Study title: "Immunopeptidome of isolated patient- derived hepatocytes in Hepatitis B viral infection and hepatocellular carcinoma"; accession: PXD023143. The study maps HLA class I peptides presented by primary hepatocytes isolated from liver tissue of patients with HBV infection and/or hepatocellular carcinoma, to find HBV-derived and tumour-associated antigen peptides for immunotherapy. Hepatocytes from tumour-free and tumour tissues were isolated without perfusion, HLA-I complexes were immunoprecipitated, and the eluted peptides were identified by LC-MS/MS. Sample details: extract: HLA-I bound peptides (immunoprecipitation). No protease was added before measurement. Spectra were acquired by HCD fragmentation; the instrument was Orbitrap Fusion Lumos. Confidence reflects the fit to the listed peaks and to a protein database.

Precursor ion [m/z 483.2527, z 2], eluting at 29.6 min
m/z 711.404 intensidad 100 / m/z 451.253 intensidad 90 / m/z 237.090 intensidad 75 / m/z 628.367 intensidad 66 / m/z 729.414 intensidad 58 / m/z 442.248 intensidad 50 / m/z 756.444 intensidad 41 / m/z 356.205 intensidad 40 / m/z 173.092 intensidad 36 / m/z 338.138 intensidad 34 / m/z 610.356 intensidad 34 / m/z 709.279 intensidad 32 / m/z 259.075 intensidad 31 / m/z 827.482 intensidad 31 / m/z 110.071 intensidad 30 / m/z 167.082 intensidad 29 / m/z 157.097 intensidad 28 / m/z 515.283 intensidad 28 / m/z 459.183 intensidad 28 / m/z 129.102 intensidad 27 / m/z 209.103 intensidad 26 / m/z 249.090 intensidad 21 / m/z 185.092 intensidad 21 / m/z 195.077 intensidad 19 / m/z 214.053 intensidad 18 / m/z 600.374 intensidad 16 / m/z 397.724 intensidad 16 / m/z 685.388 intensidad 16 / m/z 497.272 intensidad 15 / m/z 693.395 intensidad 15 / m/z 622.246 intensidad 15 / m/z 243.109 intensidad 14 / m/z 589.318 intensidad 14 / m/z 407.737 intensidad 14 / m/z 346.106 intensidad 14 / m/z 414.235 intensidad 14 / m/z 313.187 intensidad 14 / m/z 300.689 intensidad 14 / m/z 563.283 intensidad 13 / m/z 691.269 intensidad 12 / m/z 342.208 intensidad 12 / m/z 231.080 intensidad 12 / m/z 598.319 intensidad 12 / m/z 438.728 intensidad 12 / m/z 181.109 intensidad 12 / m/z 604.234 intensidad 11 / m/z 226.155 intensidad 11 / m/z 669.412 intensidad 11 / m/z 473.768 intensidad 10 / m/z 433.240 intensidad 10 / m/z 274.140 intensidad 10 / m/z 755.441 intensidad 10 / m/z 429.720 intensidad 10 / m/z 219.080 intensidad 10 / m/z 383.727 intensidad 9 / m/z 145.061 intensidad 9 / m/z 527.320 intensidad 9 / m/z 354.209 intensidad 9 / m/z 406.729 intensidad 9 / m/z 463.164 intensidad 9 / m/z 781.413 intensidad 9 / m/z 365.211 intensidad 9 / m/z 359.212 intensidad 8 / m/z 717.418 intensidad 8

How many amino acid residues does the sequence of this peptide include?
9 residues.

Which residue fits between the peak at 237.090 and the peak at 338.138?
Delta = 101.048; match: threonine (T) (residue mass 101.048).

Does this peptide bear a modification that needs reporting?
Yes, specifically oxidation on M8.

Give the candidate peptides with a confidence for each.
SPKTTITM[Oxidation]A
Match confidence: 99%

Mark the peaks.
ion	m/z
y2	237.090
y3	338.138
y7	781.413
b2	185.092
b3	313.187
b4	414.235
b5	515.283
b6	628.367
b7	729.414
b7²⁺	365.211
b8²⁺	438.728
y2-CH4SO	173.092
y2-H2O	219.080
y3-CH4SO	274.140
y6-CH4SO	589.318
y7-CH4SO	717.418
b2-H2O	167.082
b5-H2O	497.272
b6-H2O	610.356
b7-H2O	711.404
b7-H2O²⁺	356.205
b8-H2O²⁺	429.720
a2	157.097
a6	600.374
precursor-CH4SO²⁺	451.253
int(PK)	226.155
int(TM[Oxidation]-H2O)	231.080
int(TM[Oxidation])	249.090